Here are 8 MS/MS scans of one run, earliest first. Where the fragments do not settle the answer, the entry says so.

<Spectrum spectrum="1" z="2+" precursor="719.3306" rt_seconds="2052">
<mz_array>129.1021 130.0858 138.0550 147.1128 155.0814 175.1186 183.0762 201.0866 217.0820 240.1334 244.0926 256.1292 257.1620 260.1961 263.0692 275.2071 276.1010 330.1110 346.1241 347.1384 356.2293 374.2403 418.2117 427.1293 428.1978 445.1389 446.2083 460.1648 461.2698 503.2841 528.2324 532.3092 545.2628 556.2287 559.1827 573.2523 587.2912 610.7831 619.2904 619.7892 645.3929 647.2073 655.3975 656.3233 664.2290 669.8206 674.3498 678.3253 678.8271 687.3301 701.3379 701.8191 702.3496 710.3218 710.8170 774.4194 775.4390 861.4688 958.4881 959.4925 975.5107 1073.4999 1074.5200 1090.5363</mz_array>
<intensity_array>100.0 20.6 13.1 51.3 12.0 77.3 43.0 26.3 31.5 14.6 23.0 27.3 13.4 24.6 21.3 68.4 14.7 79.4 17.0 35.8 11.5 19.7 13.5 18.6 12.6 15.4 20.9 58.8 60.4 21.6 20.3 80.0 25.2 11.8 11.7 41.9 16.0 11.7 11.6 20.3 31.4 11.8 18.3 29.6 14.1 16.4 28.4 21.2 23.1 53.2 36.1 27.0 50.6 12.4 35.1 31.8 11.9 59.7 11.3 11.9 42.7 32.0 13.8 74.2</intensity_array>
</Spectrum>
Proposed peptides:
1. [Formyl]-TAM[Oxidation]DNSEIAGEKK (likely)
2. T[Formyl]AM[Oxidation]DNSEIAGEKK (unlikely)
Protein's organism: Mus musculus | Neutral mass: 1436.647 Da
Peak assignments (best match): 129.1021 is y1-H2O, 130.0858 is y1-NH3, 147.1128 is y1, 183.0762 is b2-H2O, 201.0866 is b2, 217.0820 is int SE, 263.0692 is int M[Oxidation]D, 275.2071 is y2, 330.1110 is b3-H2O, 445.1389 is b4-H2O, 461.2698 is y4, 532.3092 is y5, 559.1827 is b5-H2O, 587.2912 is y11-CH4SO++, 610.7831 is y11-NH3++, 619.2904 is y11++, 645.3929 is y6, 664.2290 is b6, 687.3301 is p-CH4SO++, 710.3218 is p-H2O++, 710.8170 is p-NH3++, 861.4688 is y8, 958.4881 is y9-NH3, 959.4925 is y9-NH3 iso1, 975.5107 is y9, 1090.5363 is y10

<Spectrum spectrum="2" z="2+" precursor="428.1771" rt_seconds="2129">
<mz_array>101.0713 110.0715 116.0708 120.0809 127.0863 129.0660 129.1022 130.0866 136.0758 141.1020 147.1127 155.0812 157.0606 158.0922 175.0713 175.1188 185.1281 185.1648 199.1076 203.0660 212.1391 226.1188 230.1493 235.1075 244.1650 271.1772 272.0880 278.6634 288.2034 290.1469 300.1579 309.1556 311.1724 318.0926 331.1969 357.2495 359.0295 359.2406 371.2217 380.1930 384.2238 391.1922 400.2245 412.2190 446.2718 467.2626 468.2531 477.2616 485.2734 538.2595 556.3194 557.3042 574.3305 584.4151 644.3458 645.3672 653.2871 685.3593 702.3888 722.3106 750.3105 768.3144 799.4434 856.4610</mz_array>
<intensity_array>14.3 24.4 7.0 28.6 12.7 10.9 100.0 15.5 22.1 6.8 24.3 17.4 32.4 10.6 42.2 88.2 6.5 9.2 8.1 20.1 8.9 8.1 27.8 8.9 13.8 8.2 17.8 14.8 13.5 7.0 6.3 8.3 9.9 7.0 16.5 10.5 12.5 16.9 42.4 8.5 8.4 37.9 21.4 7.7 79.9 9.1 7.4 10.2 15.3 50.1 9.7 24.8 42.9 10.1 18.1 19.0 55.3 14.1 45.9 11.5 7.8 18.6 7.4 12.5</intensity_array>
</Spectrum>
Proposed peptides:
1. SS[Formyl]DFTDR (likely)
2. [Formyl]-SSDFTDR (unlikely)
3. S[Formyl]SDFTDR (unlikely)
Protein's organism: Mus musculus | Neutral mass: 854.340 Da
Peak assignments (best match): 120.0809 is imm(F), 158.0922 is y1-NH3, 175.0713 is a2, 175.1188 is y1, 203.0660 is b2, 290.1469 is y2, 318.0926 is b3, 391.1922 is y3, 538.2595 is y4, 653.2871 is y5, 750.3105 is y6-H2O, 768.3144 is y6

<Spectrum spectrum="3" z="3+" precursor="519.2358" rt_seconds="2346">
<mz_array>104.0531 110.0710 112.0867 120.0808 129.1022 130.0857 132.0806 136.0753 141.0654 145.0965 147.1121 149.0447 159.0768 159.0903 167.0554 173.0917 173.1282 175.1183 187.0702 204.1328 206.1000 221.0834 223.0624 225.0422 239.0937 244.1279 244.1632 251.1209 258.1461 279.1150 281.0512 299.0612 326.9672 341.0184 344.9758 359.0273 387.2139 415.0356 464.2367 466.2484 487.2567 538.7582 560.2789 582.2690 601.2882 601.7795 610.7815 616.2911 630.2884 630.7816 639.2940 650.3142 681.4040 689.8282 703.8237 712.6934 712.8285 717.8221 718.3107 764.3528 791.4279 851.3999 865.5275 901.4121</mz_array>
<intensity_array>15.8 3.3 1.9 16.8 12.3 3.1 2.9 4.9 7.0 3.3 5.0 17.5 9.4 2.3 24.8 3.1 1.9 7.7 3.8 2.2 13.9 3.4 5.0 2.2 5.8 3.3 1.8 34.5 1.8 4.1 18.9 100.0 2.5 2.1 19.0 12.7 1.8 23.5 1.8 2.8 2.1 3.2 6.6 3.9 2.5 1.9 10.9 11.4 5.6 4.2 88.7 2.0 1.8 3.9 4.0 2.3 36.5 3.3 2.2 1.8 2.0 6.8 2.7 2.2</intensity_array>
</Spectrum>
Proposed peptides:
1. MFGGSGTS[Formyl]SRPSSNR (possible)
2. MFGGSGTSS[Formyl]RPSSNR (possible)
Protein's organism: Mus musculus | Neutral mass: 1554.686 Da
Peak assignments (best match): 104.0531 is imm(M), 112.0867 is imm(R-NH3), 120.0808 is imm(F), 175.1183 is y1, 251.1209 is a2, 279.1150 is b2, 538.7582 is y10++, 560.2789 is y5, 582.2690 is y11++, 601.7795 is y12-H2O++, 610.7815 is y12++, 630.2884 is y13-H2O++, 630.7816 is y13-NH3++, 639.2940 is y13++, 703.8237 is y14-H2O++, 712.8285 is y14++, 901.4121 is y8-NH3

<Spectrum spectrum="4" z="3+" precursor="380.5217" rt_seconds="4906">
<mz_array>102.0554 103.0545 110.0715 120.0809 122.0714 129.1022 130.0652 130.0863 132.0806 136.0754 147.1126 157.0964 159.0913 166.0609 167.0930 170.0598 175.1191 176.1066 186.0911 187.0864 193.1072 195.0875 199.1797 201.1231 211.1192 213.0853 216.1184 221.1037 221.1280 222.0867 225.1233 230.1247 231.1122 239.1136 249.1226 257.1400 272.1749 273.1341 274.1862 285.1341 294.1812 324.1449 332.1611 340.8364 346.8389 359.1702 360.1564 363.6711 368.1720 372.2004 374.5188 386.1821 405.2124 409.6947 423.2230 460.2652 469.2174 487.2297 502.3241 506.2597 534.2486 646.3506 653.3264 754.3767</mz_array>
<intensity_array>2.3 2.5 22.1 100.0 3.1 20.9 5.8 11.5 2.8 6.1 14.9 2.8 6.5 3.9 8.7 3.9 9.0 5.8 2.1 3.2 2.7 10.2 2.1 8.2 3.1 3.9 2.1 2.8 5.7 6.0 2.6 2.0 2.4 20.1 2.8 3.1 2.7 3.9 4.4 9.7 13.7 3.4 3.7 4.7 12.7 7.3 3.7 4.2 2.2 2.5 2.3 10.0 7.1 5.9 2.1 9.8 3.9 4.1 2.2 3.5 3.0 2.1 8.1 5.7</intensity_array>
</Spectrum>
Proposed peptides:
1. THFTFT[Dehydrated]EFK (probable)
Modifications: dehydration on T6 | Calculated mass: 1138.5447 Da | Backbone bonds with an ion: 8 of 8 | Protein's organism: Mus musculus | Neutral mass: 1138.543 Da
Peak assignments: 102.0554 is imm(E), 110.0715 is imm(H), 120.0809 is imm(F), 129.1022 is y1-H2O, 130.0863 is y1-NH3, 147.1126 is y1, 211.1192 is a2, 213.0853 is int T[Dehydrated]E, 221.1037 is b2-H2O, 221.1280 is int FT-CO, 231.1122 is int FT[Dehydrated], 239.1136 is b2, 249.1226 is int FT, 257.1400 is int HF-CO, 285.1341 is int HF, 294.1812 is y2, 332.1611 is int TFT[Dehydrated], 346.8389 is y8+++, 359.1702 is b6++, 360.1564 is int FT[Dehydrated]E, 368.1720 is b3-H2O, 374.5188 is p-H2O+++, 386.1821 is b3, 405.2124 is y3-H2O, 423.2230 is y3, 469.2174 is b4-H2O, 487.2297 is b4, 506.2597 is y4, 653.3264 is y5, 754.3767 is y6

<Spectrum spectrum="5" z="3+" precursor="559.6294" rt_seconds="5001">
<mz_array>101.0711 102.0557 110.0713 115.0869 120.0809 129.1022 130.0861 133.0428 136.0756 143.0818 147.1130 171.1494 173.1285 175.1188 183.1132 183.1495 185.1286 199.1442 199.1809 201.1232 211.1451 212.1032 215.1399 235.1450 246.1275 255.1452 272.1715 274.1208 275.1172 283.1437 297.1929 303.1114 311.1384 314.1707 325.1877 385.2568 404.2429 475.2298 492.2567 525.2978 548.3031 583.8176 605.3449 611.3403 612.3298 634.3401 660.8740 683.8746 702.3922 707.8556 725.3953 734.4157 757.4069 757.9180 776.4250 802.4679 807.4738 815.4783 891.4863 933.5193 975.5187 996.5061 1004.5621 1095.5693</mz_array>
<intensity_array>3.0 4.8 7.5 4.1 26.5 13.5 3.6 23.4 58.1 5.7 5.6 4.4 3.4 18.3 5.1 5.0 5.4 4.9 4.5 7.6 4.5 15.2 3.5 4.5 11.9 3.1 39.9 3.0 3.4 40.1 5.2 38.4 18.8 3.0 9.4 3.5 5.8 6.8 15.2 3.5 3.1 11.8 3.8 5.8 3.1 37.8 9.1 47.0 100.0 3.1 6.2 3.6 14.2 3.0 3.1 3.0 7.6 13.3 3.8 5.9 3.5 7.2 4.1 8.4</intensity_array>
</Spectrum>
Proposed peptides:
1. YFVTAVS[Formyl]RPGLGEPR (probable)
Modifications: formylation on S7 | Calculated mass: 1675.8682 Da | Backbone bonds with an ion: 8 of 14 | Neutral mass: 1675.866 Da
Peak assignments: 102.0557 is imm(E), 120.0809 is imm(F), 136.0756 is imm(Y), 173.1285 is int VT-CO, 175.1188 is y1, 183.1132 is int VT-H2O, 201.1232 is int VT, 255.1452 is y2-NH3, 272.1715 is y2, 283.1437 is a2, 311.1384 is b2, 325.1877 is int PGLG, 548.3031 is y10++, 583.8176 is y11++, 634.3401 is y12++, 683.8746 is y13++, 725.3953 is y7, 757.4069 is y14++

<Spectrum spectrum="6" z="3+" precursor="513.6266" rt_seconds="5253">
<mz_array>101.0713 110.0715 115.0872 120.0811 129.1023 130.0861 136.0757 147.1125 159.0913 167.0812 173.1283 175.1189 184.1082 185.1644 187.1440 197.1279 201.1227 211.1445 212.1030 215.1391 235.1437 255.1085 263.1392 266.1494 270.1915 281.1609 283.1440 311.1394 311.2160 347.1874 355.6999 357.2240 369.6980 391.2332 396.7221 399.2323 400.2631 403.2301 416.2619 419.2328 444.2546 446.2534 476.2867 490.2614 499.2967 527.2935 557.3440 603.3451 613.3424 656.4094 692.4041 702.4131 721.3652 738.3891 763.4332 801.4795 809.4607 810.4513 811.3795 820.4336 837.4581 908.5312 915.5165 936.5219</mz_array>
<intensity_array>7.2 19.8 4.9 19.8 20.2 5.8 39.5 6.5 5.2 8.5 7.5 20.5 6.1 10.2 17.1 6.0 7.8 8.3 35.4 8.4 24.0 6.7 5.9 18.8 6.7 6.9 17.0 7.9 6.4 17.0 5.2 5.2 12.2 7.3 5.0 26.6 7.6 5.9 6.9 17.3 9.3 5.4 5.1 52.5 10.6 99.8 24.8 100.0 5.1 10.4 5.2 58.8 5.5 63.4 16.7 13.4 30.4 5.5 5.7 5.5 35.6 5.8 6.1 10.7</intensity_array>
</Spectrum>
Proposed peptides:
1. RLEQPNVVISLS[Formyl]R (likely)
2. RLEQPNVVIS[Formyl]LSR (unlikely)
Neutral mass: 1537.858 Da
Peak assignments (best match): 101.0713 is imm(Q), 173.1283 is int IS-CO, 175.1189 is y1, 184.1082 is int PN-CO, 201.1227 is int IS, 212.1030 is int PN, 270.1915 is b2, 369.6980 is b6++, 399.2323 is b3, 403.2301 is y3, 419.2328 is b7++, 490.2614 is y4, 499.2967 is a4, 527.2935 is b4, 603.3451 is y5, 702.4131 is y6, 721.3652 is b6-NH3, 738.3891 is b6, 801.4795 is y7, 809.4607 is a7, 820.4336 is b7-NH3, 837.4581 is b7, 908.5312 is a8, 915.5165 is y8, 936.5219 is b8

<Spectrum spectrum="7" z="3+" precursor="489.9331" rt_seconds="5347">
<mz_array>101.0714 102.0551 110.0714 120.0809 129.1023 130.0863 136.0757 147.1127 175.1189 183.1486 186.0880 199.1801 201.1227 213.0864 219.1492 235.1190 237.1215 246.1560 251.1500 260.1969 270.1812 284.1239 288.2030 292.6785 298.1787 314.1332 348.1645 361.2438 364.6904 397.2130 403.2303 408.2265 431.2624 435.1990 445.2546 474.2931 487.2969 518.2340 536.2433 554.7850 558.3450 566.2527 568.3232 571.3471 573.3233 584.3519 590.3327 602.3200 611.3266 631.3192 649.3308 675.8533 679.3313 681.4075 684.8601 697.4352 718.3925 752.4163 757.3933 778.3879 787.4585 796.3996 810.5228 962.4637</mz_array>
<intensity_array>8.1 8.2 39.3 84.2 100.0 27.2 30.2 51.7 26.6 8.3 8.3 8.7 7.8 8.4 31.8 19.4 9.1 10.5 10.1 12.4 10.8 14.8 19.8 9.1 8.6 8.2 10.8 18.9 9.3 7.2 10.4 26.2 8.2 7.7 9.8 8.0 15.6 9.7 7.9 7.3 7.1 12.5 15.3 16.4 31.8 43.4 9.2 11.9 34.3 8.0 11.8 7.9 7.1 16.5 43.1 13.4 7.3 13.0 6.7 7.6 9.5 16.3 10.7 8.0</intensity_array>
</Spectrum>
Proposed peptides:
1. VFLD[Dehydrated]HSTLPDTLK (likely)
2. VFLDHS[Dehydrated]TLPDTLK (unlikely)
Protein's organism: Mus musculus | Neutral mass: 1466.777 Da
Peak assignments (best match): 110.0714 is imm(H), 120.0809 is imm(F), 129.1023 is y1-H2O, 130.0863 is y1-NH3, 147.1127 is y1, 219.1492 is a2, 260.1969 is y2, 314.1332 is int PDT, 348.1645 is int LD[Dehydrated]H, 361.2438 is y3, 435.1990 is int LD[Dehydrated]HS, 554.7850 is y10++, 573.3233 is y5, 602.3200 is y11-H2O++, 611.3266 is y11++, 675.8533 is y12-H2O++, 684.8601 is y12++, 787.4585 is y7

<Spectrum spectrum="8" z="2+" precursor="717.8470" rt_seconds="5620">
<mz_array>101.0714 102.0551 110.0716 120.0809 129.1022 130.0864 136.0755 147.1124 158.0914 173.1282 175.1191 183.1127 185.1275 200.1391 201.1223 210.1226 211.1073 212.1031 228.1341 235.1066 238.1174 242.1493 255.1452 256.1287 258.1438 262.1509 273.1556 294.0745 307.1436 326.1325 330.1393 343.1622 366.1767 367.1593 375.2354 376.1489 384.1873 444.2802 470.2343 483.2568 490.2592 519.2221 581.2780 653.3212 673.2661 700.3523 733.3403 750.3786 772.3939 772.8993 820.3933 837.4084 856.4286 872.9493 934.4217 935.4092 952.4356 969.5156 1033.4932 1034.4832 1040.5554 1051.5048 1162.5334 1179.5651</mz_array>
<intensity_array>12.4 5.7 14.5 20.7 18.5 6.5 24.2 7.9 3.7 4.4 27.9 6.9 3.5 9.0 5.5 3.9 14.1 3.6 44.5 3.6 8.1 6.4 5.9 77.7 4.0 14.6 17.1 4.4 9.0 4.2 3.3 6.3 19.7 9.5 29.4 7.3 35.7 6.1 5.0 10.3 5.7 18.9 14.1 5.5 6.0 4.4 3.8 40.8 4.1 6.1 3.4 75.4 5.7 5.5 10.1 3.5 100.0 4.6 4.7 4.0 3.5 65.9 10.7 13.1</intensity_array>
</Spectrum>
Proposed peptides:
1. [Formyl]-NIQVDSPYDISR (likely)
Neutral mass: 1433.679 Da
Peak assignments: 101.0714 is imm(Q), 136.0755 is imm(Y), 158.0914 is y1-NH3, 173.1282 is int IS-CO, 175.1191 is y1, 183.1127 is int IS-H2O, 201.1223 is int IS, 228.1341 is a2, 238.1174 is b2-H2O, 242.1493 is int IQ, 256.1287 is b2, 262.1509 is y2, 343.1622 is int QVD, 366.1767 is b3-H2O, 367.1593 is b3-NH3, 375.2354 is y3, 376.1489 is int PYD, 384.1873 is b3, 483.2568 is b4, 490.2592 is y4, 581.2780 is y10-H2O++, 653.3212 is y5, 750.3786 is y6, 837.4084 is y7, 934.4217 is y8-H2O, 935.4092 is y8-NH3, 952.4356 is y8, 1033.4932 is y9-H2O, 1034.4832 is y9-NH3, 1051.5048 is y9, 1162.5334 is y10-NH3, 1179.5651 is y10

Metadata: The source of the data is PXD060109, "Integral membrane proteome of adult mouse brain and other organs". Sample: Mus musculus. Sample conditions: genotype: wild type; material: spleen; extract: integral membrane fraction (carbonate-extracted); time: adult. Digestion: trypsin.